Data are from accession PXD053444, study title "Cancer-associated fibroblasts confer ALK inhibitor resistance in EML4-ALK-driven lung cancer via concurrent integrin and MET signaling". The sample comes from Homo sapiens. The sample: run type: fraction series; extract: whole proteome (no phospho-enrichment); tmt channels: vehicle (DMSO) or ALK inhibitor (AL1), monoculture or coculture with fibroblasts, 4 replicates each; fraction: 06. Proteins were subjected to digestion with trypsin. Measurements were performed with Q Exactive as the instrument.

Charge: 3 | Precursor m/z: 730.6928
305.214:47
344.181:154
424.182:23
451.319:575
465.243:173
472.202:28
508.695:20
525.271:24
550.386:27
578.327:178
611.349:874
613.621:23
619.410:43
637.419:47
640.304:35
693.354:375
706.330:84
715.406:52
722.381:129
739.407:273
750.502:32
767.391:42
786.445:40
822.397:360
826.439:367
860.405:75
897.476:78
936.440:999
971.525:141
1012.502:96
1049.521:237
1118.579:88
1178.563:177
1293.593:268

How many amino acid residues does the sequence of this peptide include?
A total of 13 residues.

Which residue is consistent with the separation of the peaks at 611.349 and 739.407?
The difference is 128.058, which corresponds to glutamine (Q), residue mass 128.059.

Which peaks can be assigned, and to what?
- y1 +K[TMTpro], 451.319
- y2 +C[Carbamidomethyl], 611.349
- y3 +Q, 739.407
- y4 +S, 826.439
- y5 +A, 897.476
- y6 +D, 1012.502
- b1 +[TMTpro]-C[Carbamidomethyl], 465.243
- b2 +L, 578.327
- b3 +D, 693.354
- b4 +E, 822.397
- b5 +N, 936.440
- b6 +L, 1049.521
- b7 +E, 1178.563
- b8 +D, 1293.593
- y3-NH3, 722.381
- internal LDEN, 472.202
- tag ion, 305.214

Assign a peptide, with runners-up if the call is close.
[TMTpro]-C[Carbamidomethyl]LDENLEDASQC[Carbamidomethyl]K[TMTpro] (very strong)

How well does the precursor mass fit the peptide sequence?
Taking 730.6936 as the calculated m/z, the error equals -1.1 ppm.

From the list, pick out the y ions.
y1, y2, y3, y4, y5 and y6.

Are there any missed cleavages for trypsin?
Missed cleavages: none.

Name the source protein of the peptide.
Cytochrome c oxidase assembly factor 6 homolog (COA6, Q5JTJ3), residues 68 to 80.